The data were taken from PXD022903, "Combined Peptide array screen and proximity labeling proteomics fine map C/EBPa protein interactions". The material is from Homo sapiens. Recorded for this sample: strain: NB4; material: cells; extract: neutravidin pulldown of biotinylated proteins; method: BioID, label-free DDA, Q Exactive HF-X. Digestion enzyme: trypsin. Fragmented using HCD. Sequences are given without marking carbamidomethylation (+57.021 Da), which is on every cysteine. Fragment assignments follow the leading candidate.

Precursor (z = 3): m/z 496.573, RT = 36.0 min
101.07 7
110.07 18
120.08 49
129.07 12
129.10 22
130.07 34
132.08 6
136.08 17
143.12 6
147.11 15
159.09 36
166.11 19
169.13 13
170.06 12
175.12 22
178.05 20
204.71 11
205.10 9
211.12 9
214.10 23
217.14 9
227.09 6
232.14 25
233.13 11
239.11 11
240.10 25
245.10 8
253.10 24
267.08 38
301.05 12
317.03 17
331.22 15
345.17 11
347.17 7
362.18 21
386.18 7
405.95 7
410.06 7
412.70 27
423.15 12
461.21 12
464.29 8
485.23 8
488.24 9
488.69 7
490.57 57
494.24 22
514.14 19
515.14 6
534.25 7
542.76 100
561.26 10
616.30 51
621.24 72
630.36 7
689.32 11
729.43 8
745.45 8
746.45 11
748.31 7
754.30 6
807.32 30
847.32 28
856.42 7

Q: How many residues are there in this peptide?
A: A total of 12 residues.

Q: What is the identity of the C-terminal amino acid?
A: Arginine, symbol R.

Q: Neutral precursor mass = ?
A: 1486.697 Da, obtained as 3 × (m/z − 1.00728).

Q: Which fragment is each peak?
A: 175.12 is y1+ +R | 331.22 is y2+ +R | 166.11 is y2++ | 412.70 is y7++ | 494.24 is y8++ +Y | 542.76 is y9++ +P | 362.18 is y9+++ | 616.30 is y10++ +F | 485.23 is y8-H2O++ | 534.25 is y9-NH3++ | 239.11 is b2-H2O+ | 240.10 is b2-NH3+ | 386.18 is b3-H2O+ | 101.07 is a1+ | 490.57 is precursor-H2O+++ | 120.08 is imm(F) | 136.08 is imm(Y)

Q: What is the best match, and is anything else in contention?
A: QQFPYGASYDRR - 99%
Probably mixed in: WWCNDGR (2+, m/z 497.20): 232.14 is y2+ | 347.17 is y3+ | 461.21 is y4+ | 621.24 is y5+ | 807.32 is y6+